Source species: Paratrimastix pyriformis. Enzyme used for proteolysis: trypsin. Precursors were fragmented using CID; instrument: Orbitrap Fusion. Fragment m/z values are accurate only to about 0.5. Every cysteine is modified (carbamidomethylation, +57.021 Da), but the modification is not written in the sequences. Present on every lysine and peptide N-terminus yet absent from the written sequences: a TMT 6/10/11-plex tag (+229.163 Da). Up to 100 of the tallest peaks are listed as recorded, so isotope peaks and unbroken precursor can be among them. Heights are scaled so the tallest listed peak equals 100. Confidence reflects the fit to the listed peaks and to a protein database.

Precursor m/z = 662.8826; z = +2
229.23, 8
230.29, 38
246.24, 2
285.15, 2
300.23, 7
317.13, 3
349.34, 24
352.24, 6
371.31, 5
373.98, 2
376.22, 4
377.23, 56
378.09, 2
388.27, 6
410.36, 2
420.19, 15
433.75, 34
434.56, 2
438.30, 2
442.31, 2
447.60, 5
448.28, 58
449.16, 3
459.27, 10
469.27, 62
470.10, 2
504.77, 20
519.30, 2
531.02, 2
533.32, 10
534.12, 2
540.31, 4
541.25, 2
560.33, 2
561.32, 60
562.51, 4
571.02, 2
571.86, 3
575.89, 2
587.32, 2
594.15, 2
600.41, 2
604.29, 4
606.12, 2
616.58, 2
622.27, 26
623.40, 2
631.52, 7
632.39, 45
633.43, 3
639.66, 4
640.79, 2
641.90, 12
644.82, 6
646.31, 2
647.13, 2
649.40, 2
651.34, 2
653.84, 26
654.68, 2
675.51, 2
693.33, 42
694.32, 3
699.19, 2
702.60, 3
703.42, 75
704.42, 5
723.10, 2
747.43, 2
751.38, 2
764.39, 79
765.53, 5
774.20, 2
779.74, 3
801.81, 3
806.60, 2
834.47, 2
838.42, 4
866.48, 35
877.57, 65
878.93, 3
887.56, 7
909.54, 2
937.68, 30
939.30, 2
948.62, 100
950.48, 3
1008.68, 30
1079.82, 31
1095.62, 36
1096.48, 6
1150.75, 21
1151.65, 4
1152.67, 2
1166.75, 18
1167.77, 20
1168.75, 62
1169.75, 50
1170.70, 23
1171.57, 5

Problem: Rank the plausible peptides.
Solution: FALAAYAAAAR (0.99)

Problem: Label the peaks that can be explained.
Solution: 230.29 y5^2; 246.24 y2; 300.23 y3-NH3; 317.13 y3; 349.34 a1; 377.23 b1; 378.09 b1+i; 388.27 y4; 420.19 a2; 442.31 y5-NH3; 448.28 b2; 449.16 b2+i; 459.27 y5; 533.32 a3; 561.32 b3; 562.51 b3+i; 622.27 y6; 623.40 y6+i; 632.39 b4; 633.43 b4+i; 653.84 prec-H2O^2; 693.33 y7; 694.32 y7+i; 703.42 b5; 704.42 b5+i; 764.39 y8; 765.53 y8+i; 866.48 b6; 877.57 y9; 937.68 b7; 948.62 y10; 1008.68 b8; 1150.75 b10; 1151.65 b10+i

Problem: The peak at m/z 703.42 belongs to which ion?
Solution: The annotation at m/z 703.42 is b5, which stands for the first 5 residues (FALAA), charge 1+.

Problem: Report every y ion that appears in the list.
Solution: y2, y3, y4, y5, y6, y7, y8, y9 and y10.

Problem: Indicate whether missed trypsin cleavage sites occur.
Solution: No missed sites.